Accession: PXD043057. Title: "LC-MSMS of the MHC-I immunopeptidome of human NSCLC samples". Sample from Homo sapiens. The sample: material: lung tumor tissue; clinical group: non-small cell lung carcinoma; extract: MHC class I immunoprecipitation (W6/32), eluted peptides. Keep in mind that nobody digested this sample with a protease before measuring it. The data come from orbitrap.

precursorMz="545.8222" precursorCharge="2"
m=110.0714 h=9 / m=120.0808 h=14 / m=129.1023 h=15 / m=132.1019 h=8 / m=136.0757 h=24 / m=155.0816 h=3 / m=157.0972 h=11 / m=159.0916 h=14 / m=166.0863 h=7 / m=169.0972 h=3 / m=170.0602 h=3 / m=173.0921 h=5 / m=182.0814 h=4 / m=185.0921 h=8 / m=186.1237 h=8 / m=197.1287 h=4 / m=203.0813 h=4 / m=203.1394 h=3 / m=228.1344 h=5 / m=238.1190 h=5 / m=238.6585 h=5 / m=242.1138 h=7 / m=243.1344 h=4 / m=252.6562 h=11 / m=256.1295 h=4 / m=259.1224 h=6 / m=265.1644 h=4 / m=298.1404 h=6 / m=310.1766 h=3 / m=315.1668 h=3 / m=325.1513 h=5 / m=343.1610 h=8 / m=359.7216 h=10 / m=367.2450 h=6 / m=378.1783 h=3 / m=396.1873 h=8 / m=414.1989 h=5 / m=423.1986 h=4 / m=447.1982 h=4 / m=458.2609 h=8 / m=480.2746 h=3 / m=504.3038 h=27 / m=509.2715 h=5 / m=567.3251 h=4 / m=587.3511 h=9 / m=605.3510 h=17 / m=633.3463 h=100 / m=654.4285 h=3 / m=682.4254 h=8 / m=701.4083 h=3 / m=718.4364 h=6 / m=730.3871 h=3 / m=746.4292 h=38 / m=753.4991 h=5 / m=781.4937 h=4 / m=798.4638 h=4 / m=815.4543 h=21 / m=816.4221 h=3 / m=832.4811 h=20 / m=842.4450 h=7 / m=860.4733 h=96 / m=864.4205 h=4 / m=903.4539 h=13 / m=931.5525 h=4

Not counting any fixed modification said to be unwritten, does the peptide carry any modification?
No, nothing to report.

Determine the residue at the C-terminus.
Leucine or isoleucine (L/I).

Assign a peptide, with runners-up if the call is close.
RPLHELNVL
Confidence: near certain, 99%

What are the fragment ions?
633.3463 b5 | 860.4733 b7 | 746.4292 b6 | 504.3038 b4 | 832.4811 a7 | 605.3510 a5 | 252.6562 b4²⁺ | 110.0714 imm(H) | 132.1019 y1 | 718.4364 a6 | 367.2450 b3 | 228.1344 internal LN | 243.1344 internal EL | 480.2746 b8²⁺

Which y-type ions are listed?
y1.

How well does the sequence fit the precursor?
The expected m/z is 545.8220, making the error +0.3 ppm.

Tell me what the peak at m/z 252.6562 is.
The ion b4²⁺ accounts for m/z 252.6562: the first 4 residues (RPLH), charge 2+.

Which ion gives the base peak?
m/z 633.3463 is assigned as b5, that is, the first 5 residues (RPLHE), charge 1+.